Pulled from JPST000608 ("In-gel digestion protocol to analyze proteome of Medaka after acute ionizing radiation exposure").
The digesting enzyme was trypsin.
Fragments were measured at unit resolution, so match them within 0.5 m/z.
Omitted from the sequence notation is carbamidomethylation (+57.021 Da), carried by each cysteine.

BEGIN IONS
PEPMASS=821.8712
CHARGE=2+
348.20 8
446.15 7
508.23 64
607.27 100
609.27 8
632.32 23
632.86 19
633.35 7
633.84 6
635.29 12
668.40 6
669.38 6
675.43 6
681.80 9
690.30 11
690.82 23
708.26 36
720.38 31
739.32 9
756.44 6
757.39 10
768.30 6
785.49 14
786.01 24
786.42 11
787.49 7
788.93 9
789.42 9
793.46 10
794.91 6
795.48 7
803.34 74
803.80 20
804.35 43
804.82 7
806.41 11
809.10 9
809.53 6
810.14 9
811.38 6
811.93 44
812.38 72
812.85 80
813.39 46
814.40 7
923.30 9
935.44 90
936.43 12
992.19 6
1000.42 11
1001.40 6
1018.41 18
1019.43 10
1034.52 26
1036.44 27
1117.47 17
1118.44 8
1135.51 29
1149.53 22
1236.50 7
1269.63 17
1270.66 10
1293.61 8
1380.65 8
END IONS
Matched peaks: [(348.20, "y3"), (508.23, "y4"), (607.27, "y5"), (720.38, "y6"), (935.44, "y8"), (1034.52, "y9"), (1149.53, "y10"), (1236.50, "y11"), (1293.61, "y12"), (1380.65, "y13"), (690.82, "y13^2"), (609.27, "b6"), (708.26, "b7"), (923.30, "b9"), (1036.44, "b10"), (1135.51, "b11"), (681.80, "y13-18^2"), (739.32, "y14-18^2"), (690.30, "b7-18"), (1018.41, "b10-18"), (1117.47, "b11-18"), (812.85, "precursor-18^2"), (936.43, "y8 M+1")]
Proposed peptides:
1. FDSGSDVNTIVCNSK - 99%
Molecular formula: C67H107N19O27S; Calculated mass: 1641.7305 Da; Precursor error: -1.6 ppm; Matched intensity: 51%; Bond coverage: 10 of 14; Measured neutral mass: 1641.728 Da